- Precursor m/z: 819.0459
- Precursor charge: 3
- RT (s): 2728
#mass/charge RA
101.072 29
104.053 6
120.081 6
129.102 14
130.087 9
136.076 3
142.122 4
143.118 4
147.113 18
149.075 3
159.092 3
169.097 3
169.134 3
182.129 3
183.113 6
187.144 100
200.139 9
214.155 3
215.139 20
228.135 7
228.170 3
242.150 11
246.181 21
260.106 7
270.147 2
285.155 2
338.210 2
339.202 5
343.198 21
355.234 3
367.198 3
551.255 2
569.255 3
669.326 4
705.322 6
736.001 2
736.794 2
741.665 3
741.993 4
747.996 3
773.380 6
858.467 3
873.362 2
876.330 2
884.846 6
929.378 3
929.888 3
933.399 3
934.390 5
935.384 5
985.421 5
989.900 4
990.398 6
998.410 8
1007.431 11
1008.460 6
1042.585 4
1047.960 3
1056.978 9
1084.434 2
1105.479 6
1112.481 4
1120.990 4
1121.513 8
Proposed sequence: TIQVGVISWGTNDLC(cam)PGGNSDVK + a calcium ion in place of two protons (+37.947 Da) (site open)
Reliability: weak
Precursor neutral mass: 2454.116 Da
Matched peaks:
- 147.113: y1
- 246.181: y2
- 773.380: y8
- 933.399: y9
- 929.378: y17++
- 1007.431: y19++
- 1056.978: y20++
- 1120.990: y21++
- 215.139: b2
- 343.198: b3
- 129.102: y1-H2O
- 130.087: y1-NH3
- 228.170: y2-H2O
- 1047.960: y20-H2O++
- 1112.481: y21-NH3++
- 187.144: a2
- 200.139: internal QV-CO
- 214.155: internal IQ-CO
- 228.135: internal QV
- 242.150: internal IQ
- 285.155: internal QVG
- 101.072: imm(Q)
- 159.092: imm(W)

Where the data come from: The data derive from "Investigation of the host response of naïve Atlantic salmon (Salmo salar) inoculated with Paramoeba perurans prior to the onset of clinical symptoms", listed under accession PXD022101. The sample is from Salmo salar. Digestion: trypsin. Run on Q Exactive, fragmented with HCD.